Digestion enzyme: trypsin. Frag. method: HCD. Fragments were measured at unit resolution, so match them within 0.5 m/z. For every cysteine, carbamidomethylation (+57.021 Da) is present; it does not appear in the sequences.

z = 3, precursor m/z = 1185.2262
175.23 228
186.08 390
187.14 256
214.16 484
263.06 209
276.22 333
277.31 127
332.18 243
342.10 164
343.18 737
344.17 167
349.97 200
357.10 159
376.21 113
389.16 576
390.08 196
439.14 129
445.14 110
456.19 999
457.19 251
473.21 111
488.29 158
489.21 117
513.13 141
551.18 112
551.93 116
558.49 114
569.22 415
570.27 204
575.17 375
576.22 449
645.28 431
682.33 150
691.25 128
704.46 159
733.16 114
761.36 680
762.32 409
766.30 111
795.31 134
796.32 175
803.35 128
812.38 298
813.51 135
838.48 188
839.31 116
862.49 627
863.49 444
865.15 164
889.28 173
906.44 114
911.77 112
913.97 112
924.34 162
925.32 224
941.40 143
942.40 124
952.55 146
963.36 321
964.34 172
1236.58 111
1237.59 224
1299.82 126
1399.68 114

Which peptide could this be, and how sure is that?
NVELINEEAAM[Oxidation]FDSLLM[Oxidation]DSYVSSTTGESVITR (0.99)

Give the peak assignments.
175.23 y1, 186.08 a2, 214.16 b2, 276.22 y2, 343.18 b3, 389.16 y3, 390.08 y3 isotope, 439.14 b4-NH3, 456.19 b4, 457.19 b4 isotope, 488.29 y4, 569.22 b5, 570.27 b5 isotope, 575.17 y5, 704.46 y6, 761.36 y7, 762.32 y7 isotope, 795.31 b7-NH3, 812.38 b7, 813.51 b7 isotope, 862.49 y8, 863.49 y8 isotope, 924.34 b8-NH3, 941.40 b8, 963.36 y9, 964.34 y9 isotope, 1236.58 y12, 1399.68 y13